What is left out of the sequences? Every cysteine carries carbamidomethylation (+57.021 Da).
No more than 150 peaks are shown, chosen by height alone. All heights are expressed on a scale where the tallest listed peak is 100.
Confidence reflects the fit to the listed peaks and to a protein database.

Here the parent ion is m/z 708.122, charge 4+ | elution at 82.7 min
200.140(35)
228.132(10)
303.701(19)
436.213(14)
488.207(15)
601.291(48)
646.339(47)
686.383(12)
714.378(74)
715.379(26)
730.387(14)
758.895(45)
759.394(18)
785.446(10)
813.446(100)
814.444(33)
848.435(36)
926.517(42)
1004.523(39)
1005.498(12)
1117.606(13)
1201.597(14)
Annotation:
mz,ion
200.14,y2-18
228.13,internal GGL
488.21,b4
601.29,b5
686.38,a6
714.38,b6
715.38,b6 iso1
730.39,y13(2+)
758.90,y14(2+)
759.39,y14(2+) iso1
785.45,a7
813.45,b7
814.44,b7 iso1
926.52,b8
Top hit: ERSDLIVLCGGLGPTEDDLTKQTLAK
Confidence: fairly high, 90%
Elemental formula: C120H205N33O43S
Bonds covered: 7 of 25
Observed mass: 2828.459 Da
Residues the ladder does not order: E1-D4, C9-L12, P14-K26

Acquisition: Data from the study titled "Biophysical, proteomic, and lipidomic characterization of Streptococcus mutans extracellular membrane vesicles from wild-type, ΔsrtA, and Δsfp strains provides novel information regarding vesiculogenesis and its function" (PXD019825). The sample under study is from Streptococcus mutans serotype C. Sample details: material: cytoplasmic membrane; medium: Terleckyj defined medium; genotype: sfp deletion. Cleaved with trypsin. Instrument: Q Exactive HF.